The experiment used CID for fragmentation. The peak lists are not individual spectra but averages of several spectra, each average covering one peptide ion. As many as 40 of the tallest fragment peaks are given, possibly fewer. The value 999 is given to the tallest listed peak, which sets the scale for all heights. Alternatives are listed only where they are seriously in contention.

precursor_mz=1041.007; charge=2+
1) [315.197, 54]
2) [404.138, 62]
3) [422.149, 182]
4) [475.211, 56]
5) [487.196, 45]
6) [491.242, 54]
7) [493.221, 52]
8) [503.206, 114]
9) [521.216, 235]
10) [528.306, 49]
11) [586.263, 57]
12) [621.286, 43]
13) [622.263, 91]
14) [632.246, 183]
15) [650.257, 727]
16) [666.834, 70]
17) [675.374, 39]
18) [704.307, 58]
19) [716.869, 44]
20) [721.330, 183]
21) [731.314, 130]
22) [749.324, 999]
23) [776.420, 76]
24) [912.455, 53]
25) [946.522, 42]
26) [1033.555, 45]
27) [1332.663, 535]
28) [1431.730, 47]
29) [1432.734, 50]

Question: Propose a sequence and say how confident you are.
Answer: EEYVEVPSDSGITFNVAPK
Confidence: near certain
Next best: none

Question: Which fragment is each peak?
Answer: y3 at 315.20, y5 at 528.31, y6 at 675.37, y7 at 776.42, y9 at 946.52, y10 at 1033.56, y13 at 1332.66, y13^2 at 666.83, y14 at 1431.73, b3 at 422.15, b4 at 521.22, b5 at 650.26, b6 at 749.32, b3-18 at 404.14, b4-18 at 503.21, b5-18 at 632.25, b6-18 at 731.31, a4 at 493.22, a5 at 622.26, a6 at 721.33, internal YVEV at 491.24, y14 iso1 at 1432.73